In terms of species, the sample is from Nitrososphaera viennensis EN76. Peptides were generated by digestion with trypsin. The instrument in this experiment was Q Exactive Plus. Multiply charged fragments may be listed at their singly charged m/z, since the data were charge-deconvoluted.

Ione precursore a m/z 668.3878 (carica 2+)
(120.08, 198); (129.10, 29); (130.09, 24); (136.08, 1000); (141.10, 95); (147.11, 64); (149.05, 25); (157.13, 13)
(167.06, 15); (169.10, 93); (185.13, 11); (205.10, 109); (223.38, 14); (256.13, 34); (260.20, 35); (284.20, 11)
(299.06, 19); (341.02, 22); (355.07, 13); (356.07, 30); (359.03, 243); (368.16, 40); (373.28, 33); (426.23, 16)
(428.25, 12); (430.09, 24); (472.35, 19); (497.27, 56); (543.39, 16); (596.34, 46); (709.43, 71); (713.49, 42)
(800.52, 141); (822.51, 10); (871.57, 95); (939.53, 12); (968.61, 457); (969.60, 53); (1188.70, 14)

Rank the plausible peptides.
FGYPASGLAVLLK
Est. probability: 0.99

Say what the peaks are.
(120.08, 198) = F immonium; (129.10, 29) = y1-H2O; (130.09, 24) = y1-NH3; (136.08, 1000) = Y immonium; (141.10, 95) = internal-PA-CO; (147.11, 64) = y1; (149.05, 25) = ?; (157.13, 13) = internal-LA-CO
(167.06, 15) = ?; (169.10, 93) = internal-PA; (185.13, 11) = internal-LA; (205.10, 109) = b2; (223.38, 14) = ?; (256.13, 34) = internal-PAS; (260.20, 35) = y2; (284.20, 11) = internal-LAV
(299.06, 19) = ?; (341.02, 22) = ?; (355.07, 13) = ?; (356.07, 30) = ?; (359.03, 243) = ?; (368.16, 40) = b3; (373.28, 33) = y3; (426.23, 16) = internal-PASGL
(428.25, 12) = ?; (430.09, 24) = ?; (472.35, 19) = y4; (497.27, 56) = internal-PASGLA; (543.39, 16) = y5; (596.34, 46) = ?; (709.43, 71) = ?; (713.49, 42) = y7
(800.52, 141) = y8; (822.51, 10) = ?; (871.57, 95) = y9; (939.53, 12) = ?; (968.61, 457) = y10; (969.60, 53) = ?; (1188.70, 14) = y12

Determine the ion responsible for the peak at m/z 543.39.
Assignment for m/z 543.39: y5, i.e. the last 5 residues (AVLLK), charge 1+.

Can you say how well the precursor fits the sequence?
The theoretical m/z is 668.3872, which gives an error of +0.9 ppm.

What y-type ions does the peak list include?
y1, y2, y3, y4, y5, y7, y8, y9, y10 and y12.